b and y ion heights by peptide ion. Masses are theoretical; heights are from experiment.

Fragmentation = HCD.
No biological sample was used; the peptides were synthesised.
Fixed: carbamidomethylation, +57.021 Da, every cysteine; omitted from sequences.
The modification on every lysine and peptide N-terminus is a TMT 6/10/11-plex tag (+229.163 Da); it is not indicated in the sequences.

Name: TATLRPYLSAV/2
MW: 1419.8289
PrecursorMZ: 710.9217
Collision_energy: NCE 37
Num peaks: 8
331.2179 33 b(1)
402.2550 29 b(2)
503.3027 62 b(3)
616.3867 100 b(4)
805.4567 58 y(7)
918.5407 12 y(8)
1019.5884 21 y(9)
1090.6255 29 y(10)

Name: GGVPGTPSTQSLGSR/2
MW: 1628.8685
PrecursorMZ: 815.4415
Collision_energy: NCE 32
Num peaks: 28
175.1190 7 y(1)
287.1917 5 b(1)
319.1725 3 y(3)
344.2131 19 b(2)
432.2565 2 y(4)
443.2816 100 b(3)
466.7434 1 y(9)++
519.2885 3 y(5)
540.3343 1 b(4)
594.3044 4 y(12)++
597.3558 5 b(5)
647.3471 2 y(6)
698.4034 26 b(6)
748.3948 2 y(7)
835.4268 2 y(8)
882.4882 3 b(8)
932.4796 23 y(9)
983.5359 3 b(9)
1033.5272 3 y(10)
1090.5487 5 y(11)
1111.5945 3 b(10)
1187.6014 96 y(12)
1198.6266 2 b(11)
1286.6699 3 y(13)
1311.7106 2 b(12)
1343.6914 4 y(14)
1368.7321 1 b(13)
1455.7640 3 b(14)

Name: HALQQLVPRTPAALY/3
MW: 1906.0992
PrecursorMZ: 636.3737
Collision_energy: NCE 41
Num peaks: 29
182.0812 62 y(1)
184.1182 2 b(1)++
219.6367 7 b(2)++
276.1788 10 b(3)++
295.1652 12 y(2)
340.2081 55 b(4)++
367.2291 67 b(1)
396.2242 5 y(7)++
404.2374 61 b(5)++
438.2662 100 b(2)
460.7794 12 b(6)++
510.3136 2 b(7)++
534.2922 4 y(5)
551.3503 74 b(3)
636.8906 9 b(9)++
679.4089 55 b(4)
687.4144 6 b(10)++
735.9407 4 b(11)++
771.4593 35 b(12)++
791.4410 2 y(7)
806.9779 17 b(13)++
807.4675 38 b(5)
863.5199 2 b(14)++
888.4938 40 y(8)
920.5515 12 b(6)
987.5622 8 y(9)
1019.6199 15 b(7)
1100.6462 5 y(10)
1228.7048 2 y(11)

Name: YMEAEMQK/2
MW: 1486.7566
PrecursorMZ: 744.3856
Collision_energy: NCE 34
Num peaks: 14
376.2757 76 y(1)
393.2336 100 b(1)
504.3343 47 y(2)
524.2740 47 b(2)
635.3748 63 y(3)
653.3166 78 b(3)
724.3537 42 b(4)
764.4174 38 y(4)
835.4545 59 y(5)
853.3963 79 b(5)
964.4971 32 y(6)
984.4368 28 b(6)
1095.5376 47 y(7)
1112.4954 22 b(7)

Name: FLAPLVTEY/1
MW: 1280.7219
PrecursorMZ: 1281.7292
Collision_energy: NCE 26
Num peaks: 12
377.2386 11 b(1)
490.3227 28 b(2)
511.2399 2 y(4)
561.3598 100 b(3)
658.4125 5 b(4)
721.3767 24 y(6)
771.4966 37 b(5)
792.4138 8 y(7)
870.5651 72 b(6)
905.4979 2 y(8)
971.6127 26 b(7)
1100.6553 37 b(8)

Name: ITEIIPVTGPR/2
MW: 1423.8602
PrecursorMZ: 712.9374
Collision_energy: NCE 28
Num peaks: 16
175.1190 8 y(1)
272.1717 4 y(2)
329.1932 4 y(3)
343.2543 100 b(1)
430.2408 5 y(4)
444.3019 19 b(2)
573.3445 36 b(3)
626.3621 40 y(6)
686.4286 35 b(4)
739.4461 24 y(7)
799.5127 67 b(5)
852.5302 32 y(8)
981.5728 14 y(9)
1082.6205 77 y(10)
1096.6815 9 b(8)
1153.7030 4 b(9)